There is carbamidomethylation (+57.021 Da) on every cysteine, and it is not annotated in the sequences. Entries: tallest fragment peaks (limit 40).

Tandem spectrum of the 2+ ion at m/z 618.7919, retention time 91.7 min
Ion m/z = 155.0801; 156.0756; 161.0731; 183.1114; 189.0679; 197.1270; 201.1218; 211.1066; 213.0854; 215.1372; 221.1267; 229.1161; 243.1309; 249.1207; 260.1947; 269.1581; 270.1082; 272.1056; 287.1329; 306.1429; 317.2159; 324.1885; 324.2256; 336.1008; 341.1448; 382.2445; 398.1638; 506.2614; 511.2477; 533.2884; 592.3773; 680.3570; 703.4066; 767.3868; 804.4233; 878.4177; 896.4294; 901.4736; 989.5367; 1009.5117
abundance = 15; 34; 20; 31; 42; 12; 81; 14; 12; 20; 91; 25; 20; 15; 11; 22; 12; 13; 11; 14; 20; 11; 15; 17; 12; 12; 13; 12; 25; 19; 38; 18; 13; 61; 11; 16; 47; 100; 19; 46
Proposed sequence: GMM(+15.99)PGIQDMLK, probability 0.98
Modifications: oxidation on M3
Formula: C51H89N13O16S3
Mass error: -1.6 ppm
Neutral mass: 1235.569 Da
Order taken from the database: G1-M2, G5-Q7, D8-M9, L10-K11
Fragment matches: {"161.0731": "a2", "189.0679": "b2", "260.1947": "y2", "272.1056": "b3-CH4SO", "336.1008": "b3", "506.2614": "y4", "511.2477": "internal PGIQD", "804.4233": "y7", "901.4736": "y8"}

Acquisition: The sample was digested using trypsin. The mass spectrometer was Q Exactive.